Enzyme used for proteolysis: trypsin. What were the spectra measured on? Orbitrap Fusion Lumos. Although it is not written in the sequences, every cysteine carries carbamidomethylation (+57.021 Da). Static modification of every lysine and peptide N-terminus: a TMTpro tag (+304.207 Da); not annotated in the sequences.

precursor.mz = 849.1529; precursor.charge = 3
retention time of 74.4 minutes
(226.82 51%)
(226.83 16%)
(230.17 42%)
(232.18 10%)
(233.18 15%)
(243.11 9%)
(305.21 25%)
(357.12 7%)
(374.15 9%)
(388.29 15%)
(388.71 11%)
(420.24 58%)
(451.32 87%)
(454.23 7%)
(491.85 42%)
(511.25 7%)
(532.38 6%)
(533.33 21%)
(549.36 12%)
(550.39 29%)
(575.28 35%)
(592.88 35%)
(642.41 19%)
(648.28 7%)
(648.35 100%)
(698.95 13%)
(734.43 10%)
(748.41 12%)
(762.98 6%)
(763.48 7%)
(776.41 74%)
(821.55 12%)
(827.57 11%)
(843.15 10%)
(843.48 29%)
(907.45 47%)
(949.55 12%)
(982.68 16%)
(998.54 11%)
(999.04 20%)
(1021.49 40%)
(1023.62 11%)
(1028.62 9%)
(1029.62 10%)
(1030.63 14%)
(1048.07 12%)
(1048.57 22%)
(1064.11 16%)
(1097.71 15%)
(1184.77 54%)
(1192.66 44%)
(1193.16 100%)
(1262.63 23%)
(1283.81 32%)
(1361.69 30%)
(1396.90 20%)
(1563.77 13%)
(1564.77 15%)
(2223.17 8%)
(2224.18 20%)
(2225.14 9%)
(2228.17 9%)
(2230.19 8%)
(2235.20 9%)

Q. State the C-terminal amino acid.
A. Lysine, K.

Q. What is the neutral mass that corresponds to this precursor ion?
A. 2544.437 Da, where the mass equals 3 times (m/z − 1.00728).

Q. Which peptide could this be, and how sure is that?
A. DLDQMNQLVSDKVK
Conf.: confident
Alternatives: nothing close

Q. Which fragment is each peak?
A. 451.32 is y1; 550.39 is y2; 982.68 is y3; 491.85 is y3++; 1097.71 is y4; 549.36 is y4++; 592.88 is y5++; 1283.81 is y6; 642.41 is y6++; 1396.90 is y7; 698.95 is y7++; 762.98 is y8++; 949.55 is y11++; 420.24 is b1; 533.33 is b2; 648.35 is b3; 776.41 is b4; 907.45 is b5; 1021.49 is b6; 1262.63 is b8; 1361.69 is b9; 1563.77 is b11; 998.54 is b12++; 1048.07 is b13++; 532.38 is y2-H2O; 748.41 is a4; 843.15 is prec-H2O+++; 843.48 is prec-NH3+++; 243.11 is int. NQ; 374.15 is int. QMN; 734.43 is int. VSDK; 305.21 is cleaved tag; 763.48 is y8++ M+1; 999.04 is b12++ M+1; 1048.57 is b13++ M+1; 1564.77 is b11 M+1

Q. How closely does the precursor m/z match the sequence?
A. Calculation gives m/z 849.1540, hence an error of -1.3 ppm.

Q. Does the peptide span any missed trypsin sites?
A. n = 1; after K12.

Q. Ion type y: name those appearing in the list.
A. y1, y2, y3, y4, y5, y6, y7, y8 and y11.